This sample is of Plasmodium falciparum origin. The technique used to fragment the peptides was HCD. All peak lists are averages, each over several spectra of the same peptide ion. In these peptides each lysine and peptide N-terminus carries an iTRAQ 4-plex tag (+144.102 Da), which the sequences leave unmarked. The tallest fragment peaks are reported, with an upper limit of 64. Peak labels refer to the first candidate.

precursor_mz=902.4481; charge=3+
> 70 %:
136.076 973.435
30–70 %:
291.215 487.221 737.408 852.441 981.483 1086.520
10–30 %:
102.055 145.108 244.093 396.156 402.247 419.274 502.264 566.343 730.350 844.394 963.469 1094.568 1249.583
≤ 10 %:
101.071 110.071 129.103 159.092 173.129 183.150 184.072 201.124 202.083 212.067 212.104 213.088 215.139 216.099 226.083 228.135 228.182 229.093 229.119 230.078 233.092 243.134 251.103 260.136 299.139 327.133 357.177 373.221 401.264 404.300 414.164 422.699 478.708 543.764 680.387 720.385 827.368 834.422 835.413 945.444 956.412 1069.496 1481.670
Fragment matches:
291.215  y1 +K
419.274  y2 +Q
566.343  y3 +F
680.387  y4 +N
737.408  y5 +G
260.136  b1 +D
373.221  b2 +L
502.264  b3 +E
730.350  b5 +NN
844.394  b6 +N
973.435  b7 +E
1086.520  b8 +I
1249.583  b9 +Y
401.264  y2-H2O
402.247  y2-NH3
720.385  y5-NH3
834.422  y6-NH3
963.469  y7-NH3
827.368  b6-NH3
956.412  b7-NH3
1069.496  b8-NH3
1481.670  b11-H2O
945.444  a7
173.129  SL-CO internal
201.124  SL internal
215.139  LE-CO internal
216.099  EN-CO internal
226.083  EN-H2O internal
229.093  NN internal
233.092  YS-H2O internal
243.134  LE internal
244.093  EN internal
251.103  YS internal
299.139  YY-CO internal
327.133  YY internal
357.177  LEN internal
396.156  YYS-H2O internal
414.164  YYS internal
101.071  imm. Q
102.055  imm. E
136.076  imm. Y
145.108  whole tag
Putative peptide: DLENNNEIYYSLLENGNFQK, near certain, 99%
Modifications: only the fixed ones
Calculated mass: 2704.3224 Da
Order not fixed by the main ion series: Y10-N15